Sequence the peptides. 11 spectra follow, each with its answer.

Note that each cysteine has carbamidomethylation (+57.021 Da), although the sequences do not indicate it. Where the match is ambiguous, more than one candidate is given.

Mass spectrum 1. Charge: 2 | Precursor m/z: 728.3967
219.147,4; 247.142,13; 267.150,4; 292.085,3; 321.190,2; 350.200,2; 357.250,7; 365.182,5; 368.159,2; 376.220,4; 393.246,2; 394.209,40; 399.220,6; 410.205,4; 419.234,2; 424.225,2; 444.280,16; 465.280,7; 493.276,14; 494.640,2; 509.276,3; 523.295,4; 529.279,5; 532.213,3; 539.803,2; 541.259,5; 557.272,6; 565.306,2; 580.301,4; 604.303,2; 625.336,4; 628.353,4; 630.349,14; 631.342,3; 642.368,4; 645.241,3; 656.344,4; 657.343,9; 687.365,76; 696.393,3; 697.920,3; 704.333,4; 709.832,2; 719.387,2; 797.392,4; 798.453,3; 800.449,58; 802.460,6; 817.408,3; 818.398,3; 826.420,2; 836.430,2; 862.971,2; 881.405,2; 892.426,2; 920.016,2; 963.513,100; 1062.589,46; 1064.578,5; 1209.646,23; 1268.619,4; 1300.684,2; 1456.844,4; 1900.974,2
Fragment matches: 357.25 [y3]; 444.28 [y4]; 630.35 [y6]; 687.37 [y7]; 800.45 [y8]; 963.51 [y9]; 1062.59 [y10]; 1209.65 [y11]; 247.14 [b2]; 394.21 [b3]; 493.28 [b4]; 656.34 [b5]; 219.15 [a2]; 719.39 [precursor-H2O^2]; 376.22 [internal-VYI]; 410.21 [internal-FVY]; 557.27 [internal-FFVY]
Interpretation: VFFVYIGGESPLK [near certain, 99%]
Modified residues: none
Cleavages seen: 8 of 12

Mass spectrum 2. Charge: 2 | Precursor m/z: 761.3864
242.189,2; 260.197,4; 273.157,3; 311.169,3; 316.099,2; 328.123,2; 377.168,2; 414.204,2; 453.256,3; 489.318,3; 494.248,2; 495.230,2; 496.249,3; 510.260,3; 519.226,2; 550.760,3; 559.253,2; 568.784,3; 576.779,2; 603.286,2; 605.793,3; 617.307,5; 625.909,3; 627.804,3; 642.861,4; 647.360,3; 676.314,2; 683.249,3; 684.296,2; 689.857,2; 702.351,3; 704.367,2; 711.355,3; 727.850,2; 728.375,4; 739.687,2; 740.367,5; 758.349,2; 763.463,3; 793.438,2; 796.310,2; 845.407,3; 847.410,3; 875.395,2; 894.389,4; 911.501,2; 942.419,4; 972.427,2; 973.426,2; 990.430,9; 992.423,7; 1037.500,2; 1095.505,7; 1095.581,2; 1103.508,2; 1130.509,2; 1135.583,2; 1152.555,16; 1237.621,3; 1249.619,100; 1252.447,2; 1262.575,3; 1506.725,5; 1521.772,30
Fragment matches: 260.20 [y2]; 740.37 [y6]; 942.42 [y8]; 1152.56 [y10]; 576.78 [y10^2]; 1249.62 [y11]; 273.16 [b3]; 1262.58 [b12]; 242.19 [y2-H2O]; 1037.50 [y9-H2O]; 1130.51 [b11-NH3]; 1521.77 [precursor]; 510.26 [internal-PPISD]
Interpretation: SGKPPISDMFSDLK [very likely, 90%]
Modified residues: none
Cleavages seen: 5 of 13

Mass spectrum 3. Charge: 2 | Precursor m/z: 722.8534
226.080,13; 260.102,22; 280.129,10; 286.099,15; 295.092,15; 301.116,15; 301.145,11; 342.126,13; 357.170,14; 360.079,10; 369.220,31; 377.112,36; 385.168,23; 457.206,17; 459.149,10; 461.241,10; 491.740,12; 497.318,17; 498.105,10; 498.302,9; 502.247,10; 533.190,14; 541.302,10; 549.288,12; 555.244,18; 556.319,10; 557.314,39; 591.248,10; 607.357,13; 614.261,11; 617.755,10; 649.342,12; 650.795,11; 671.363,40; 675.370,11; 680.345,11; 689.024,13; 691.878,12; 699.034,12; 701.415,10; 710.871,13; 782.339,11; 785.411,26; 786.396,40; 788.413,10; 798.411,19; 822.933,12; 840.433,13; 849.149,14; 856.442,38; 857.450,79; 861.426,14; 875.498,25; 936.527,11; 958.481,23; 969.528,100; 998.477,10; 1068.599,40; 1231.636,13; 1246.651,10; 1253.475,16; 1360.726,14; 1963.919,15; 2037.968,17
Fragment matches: 557.31 [y4]; 671.36 [y5]; 785.41 [y6]; 856.44 [y7]; 969.53 [y8]; 1068.60 [y9]; 377.11 [b3]
Interpretation: SECVLANNPWVR [near certain, 99%]
Modified residues: only the fixed ones
Cleavages seen: 6 of 11

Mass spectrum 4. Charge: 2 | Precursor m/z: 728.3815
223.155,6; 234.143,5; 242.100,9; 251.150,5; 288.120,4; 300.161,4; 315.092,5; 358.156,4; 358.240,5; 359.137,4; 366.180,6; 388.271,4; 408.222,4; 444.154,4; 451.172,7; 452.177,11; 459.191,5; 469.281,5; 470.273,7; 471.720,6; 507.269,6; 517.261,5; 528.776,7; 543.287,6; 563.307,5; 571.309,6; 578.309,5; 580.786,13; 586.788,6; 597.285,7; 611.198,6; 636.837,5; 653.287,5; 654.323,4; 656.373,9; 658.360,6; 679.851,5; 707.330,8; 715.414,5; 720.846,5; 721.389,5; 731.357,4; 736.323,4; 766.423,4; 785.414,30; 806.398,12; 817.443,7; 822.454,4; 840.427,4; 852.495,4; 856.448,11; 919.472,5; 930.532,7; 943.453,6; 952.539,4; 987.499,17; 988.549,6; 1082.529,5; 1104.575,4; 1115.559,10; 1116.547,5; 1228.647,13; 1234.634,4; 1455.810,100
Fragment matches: 543.29 [y5]; 656.37 [y6]; 785.41 [y7]; 856.45 [y8]; 987.50 [y9]; 1115.56 [y10]; 1228.65 [y11]; 469.28 [b4]; 654.32 [b6-NH3]
Interpretation: VQLQMAELATSHK [near certain, 99%]
Modified residues: none
Cleavages seen: 7 of 12

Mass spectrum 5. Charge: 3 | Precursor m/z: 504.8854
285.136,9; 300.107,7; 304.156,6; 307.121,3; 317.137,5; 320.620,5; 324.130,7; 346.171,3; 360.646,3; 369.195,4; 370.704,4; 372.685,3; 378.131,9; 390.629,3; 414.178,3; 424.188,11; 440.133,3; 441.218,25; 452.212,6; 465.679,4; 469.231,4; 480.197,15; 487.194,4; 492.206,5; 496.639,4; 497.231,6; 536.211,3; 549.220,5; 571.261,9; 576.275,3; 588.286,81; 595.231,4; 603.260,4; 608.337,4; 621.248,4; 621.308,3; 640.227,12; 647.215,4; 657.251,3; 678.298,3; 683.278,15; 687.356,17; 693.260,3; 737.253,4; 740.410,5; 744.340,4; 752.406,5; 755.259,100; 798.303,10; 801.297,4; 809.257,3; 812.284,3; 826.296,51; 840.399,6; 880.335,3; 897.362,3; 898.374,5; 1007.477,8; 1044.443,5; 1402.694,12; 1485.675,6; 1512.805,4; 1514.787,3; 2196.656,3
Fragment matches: 304.16 [y2]; 441.22 [y3]; 588.29 [y4]; 687.36 [y5]; 317.14 [b2]; 480.20 [b3]; 640.23 [b4]; 320.62 [b4^2]; 755.26 [b5]; 378.13 [b5^2]; 826.30 [b6]; 424.19 [y3-NH3]; 571.26 [y4-NH3]; 300.11 [b2-NH3]; 737.25 [b5-H2O]; 809.26 [b6-NH3]; 452.21 [a3]; 798.30 [a6]; 285.14 [internal-FH]; 414.18 [internal-FHE]; 595.23 [internal-RYCD]
Interpretation: CRYCDAVFHER [near certain, 99%]
Modified residues: only the fixed ones
Cleavages seen: 8 of 10

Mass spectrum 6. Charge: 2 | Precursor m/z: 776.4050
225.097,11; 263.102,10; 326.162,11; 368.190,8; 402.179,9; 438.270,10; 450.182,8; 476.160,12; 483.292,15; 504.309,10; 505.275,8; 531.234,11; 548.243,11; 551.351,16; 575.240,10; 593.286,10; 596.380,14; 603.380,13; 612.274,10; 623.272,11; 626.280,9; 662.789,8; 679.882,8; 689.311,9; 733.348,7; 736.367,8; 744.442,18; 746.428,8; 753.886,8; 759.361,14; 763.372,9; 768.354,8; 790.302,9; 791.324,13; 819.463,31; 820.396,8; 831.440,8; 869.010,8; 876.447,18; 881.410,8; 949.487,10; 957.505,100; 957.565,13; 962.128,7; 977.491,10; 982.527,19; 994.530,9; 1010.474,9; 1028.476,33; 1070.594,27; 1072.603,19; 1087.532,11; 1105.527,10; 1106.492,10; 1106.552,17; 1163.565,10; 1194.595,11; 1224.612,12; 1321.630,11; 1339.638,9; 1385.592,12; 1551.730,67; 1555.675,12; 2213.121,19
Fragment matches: 504.31 [y4]; 603.38 [y5]; 819.46 [y7]; 982.53 [y8]; 1224.61 [y10]; 1339.64 [y11]; 733.35 [b6]; 820.40 [b7]; 1321.63 [y11-H2O]
Interpretation: VLDQNYSEVFLPK [very likely, 90%]
Modified residues: none
Cleavages seen: 7 of 12

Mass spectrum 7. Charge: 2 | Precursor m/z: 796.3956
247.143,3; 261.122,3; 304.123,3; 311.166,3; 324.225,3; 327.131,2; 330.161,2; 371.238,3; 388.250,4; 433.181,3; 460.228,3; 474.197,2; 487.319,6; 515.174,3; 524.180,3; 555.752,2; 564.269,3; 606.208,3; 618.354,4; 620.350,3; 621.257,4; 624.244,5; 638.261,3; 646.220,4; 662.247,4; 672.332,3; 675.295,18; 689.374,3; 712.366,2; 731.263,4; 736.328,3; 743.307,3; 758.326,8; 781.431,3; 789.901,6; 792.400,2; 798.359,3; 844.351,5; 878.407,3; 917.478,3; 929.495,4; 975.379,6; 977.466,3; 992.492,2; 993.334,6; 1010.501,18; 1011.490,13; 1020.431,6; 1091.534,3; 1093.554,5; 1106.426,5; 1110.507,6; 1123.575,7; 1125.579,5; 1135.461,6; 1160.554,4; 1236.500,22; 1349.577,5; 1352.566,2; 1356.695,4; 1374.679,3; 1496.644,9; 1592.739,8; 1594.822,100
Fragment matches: 388.25 [y3]; 487.32 [y4]; 618.35 [y5]; 781.43 [y6]; 1010.50 [y8]; 1123.58 [y9]; 992.49 [y8-H2O]; 564.27 [b5-H2O]
Interpretation: FASYIDNYMVLQK [very likely, 90%]
Modified residues: none
Cleavages seen: 6 of 12

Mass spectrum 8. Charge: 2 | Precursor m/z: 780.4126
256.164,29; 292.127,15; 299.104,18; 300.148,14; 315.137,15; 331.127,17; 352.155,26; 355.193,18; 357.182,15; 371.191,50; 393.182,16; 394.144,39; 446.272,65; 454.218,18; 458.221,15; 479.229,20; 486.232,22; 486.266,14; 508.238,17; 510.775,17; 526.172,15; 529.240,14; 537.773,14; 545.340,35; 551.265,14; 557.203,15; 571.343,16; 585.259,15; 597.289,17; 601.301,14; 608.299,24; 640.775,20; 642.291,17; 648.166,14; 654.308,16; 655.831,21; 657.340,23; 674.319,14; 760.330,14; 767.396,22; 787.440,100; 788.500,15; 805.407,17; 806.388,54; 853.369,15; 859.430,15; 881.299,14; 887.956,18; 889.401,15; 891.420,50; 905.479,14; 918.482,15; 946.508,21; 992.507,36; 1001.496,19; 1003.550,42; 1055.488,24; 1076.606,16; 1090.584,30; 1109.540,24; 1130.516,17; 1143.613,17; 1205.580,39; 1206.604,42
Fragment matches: 446.27 [y4]; 545.34 [y5]; 787.44 [y7]; 918.48 [y8]; 256.16 [b3]
Interpretation: LAAVDATMNQVLASR [near certain, 99%]
Modified residues: none
Cleavages seen: 5 of 14

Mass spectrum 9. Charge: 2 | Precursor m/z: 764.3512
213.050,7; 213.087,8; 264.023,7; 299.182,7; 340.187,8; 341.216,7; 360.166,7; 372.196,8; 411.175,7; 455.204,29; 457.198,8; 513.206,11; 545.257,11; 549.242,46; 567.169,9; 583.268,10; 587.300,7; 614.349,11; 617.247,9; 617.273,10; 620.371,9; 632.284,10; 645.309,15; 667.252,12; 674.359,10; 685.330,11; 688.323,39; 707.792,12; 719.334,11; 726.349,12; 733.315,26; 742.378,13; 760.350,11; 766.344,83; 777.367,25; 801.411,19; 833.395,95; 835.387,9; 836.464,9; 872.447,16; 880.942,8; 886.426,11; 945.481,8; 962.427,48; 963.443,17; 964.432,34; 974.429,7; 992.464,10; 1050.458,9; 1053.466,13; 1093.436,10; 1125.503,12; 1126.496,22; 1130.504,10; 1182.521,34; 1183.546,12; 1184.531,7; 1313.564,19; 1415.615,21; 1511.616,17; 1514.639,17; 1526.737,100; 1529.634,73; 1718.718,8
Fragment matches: 549.24 [y5]; 833.40 [y8]; 962.43 [y9]; 1125.50 [y10]; 1182.52 [y11]; 1313.56 [y12]; 645.31 [y6-NH3]
Interpretation: ITMGYEGNIGGMER [very likely, 90%]
Modified residues: none
Cleavages seen: 6 of 13

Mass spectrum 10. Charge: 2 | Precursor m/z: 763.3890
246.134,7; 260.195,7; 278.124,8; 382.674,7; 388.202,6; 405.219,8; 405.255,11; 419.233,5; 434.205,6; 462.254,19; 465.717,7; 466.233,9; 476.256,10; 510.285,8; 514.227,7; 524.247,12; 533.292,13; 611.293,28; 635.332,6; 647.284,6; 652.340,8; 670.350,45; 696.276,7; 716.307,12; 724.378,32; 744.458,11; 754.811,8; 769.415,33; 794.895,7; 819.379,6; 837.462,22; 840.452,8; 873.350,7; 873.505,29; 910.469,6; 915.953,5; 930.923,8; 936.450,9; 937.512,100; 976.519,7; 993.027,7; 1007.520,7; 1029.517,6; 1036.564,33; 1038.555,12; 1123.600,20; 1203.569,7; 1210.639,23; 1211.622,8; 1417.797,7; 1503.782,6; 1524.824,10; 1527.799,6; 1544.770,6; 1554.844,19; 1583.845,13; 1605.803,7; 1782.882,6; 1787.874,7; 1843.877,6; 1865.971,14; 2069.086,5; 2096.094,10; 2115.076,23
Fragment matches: 260.20 [y2]; 744.46 [y7]; 873.51 [y8]; 1036.56 [y9]; 1123.60 [y10]; 1210.64 [y11]
Interpretation: DSISSYETQIAALK [very likely, 90%]
Modified residues: none
Cleavages seen: 6 of 13

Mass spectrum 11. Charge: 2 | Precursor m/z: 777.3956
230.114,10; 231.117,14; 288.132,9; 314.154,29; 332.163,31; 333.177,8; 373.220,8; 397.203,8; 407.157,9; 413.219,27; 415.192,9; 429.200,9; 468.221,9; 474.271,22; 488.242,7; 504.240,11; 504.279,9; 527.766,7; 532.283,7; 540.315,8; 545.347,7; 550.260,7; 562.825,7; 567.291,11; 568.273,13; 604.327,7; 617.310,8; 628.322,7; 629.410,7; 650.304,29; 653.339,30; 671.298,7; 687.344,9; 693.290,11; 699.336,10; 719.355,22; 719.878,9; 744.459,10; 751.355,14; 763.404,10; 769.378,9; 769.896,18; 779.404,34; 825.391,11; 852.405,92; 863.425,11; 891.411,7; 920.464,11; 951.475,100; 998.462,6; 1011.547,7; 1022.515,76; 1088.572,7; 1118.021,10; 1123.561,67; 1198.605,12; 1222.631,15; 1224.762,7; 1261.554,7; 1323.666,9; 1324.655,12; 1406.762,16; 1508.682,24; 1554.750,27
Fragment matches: 650.30 [y6]; 751.36 [y7]; 852.41 [y8]; 951.48 [y9]; 1022.52 [y10]; 1123.56 [y11]; 1222.63 [y12]; 1323.67 [y13]; 231.12 [b2]; 332.16 [b3]; 532.28 [b5]; 653.34 [y13-H2O^2]; 719.36 [y14-NH3^2]; 314.15 [b3-H2O]; 413.22 [b4-H2O]
Interpretation: VMTVTAVTTTATSDR [near certain, 99%]
Modified residues: none
Cleavages seen: 8 of 14

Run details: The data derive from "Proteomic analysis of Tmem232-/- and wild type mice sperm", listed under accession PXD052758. Taxon: Mus musculus. Protease used: trypsin. Instrument | timsTOF Pro. Fragment m/z values are singly charged equivalents where a charge could be assigned, and as recorded otherwise.